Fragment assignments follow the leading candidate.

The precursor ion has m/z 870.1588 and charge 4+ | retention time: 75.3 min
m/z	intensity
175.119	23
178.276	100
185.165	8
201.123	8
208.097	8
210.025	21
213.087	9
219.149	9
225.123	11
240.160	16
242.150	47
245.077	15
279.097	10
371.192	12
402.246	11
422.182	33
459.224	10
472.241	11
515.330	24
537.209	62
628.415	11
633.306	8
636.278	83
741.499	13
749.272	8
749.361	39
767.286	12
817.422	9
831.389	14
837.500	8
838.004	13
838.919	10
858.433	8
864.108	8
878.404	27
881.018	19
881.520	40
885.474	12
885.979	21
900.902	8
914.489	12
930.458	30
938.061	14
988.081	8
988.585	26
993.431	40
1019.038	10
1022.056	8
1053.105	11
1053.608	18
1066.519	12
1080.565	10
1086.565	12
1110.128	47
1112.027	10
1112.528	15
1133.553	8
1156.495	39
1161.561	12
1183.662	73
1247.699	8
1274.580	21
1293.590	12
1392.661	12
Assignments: y1 at 175.119 | b2-NH3 at 225.123 | b2 at 242.150 | b3 at 371.192 | y3 at 422.182 | internal PDFV at 459.224 | b4 at 472.241 | y4 at 537.209 | y5 at 636.278 | y6 at 749.361 | b7 at 831.389 | y7 at 878.404 | b8 at 930.458 | y8 at 993.431 | b20++ at 1112.027 | b20++ 13C at 1112.528 | y9 at 1156.495 | b21++ at 1161.561 | y22++ at 1274.580
Sequences that fit:
1. LQETPDFVPDGQTPHSISLC(cam)VYDELVDSC(cam)R, 90%
Modifications: carbamidomethylation on C20 and carbamidomethylation on C29 | Precursor error: +5.6 ppm | Intensity explained: 42% | Bond coverage: 14 of 29 | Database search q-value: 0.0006 | From protein: DNA replication licensing factor MCM4 (MCM4, P30665) | Position in protein: 399-428 | Neutral mass: 3476.606 Da | Order not fixed by the main ion series: L1-Q2, P5-F7, P9-C20, S28-C29

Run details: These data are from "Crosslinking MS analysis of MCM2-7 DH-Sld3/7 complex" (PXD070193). Taxon: Saccharomyces cerevisiae. Crosslinking mass spectrometry was used to check the 3D organisation of the phosphorylated MCM2-7 double hexamer bound to Sld3-Sld7, especially the flexible Sld3/7 regions, in support of cryo-EM models. A single BS3-crosslinked preparation was digested and fractionated by size exclusion chromatography, and each fraction was analysed by LC-MS/MS, with some fractions injected twice. Experimental condition: run type: fraction series; material: purified MCM2-7 double hexamer-Sld3/Sld7 protein complex; treatment: BS3 crosslinking; dose: 5 mM BS3; extract: tryptic peptides, size exclusion enriched crosslinked peptides; fraction: SEC fraction 7. Proteins were digested with trypsin. The mass spectrometer used for acquisition was Orbitrap Fusion Lumos.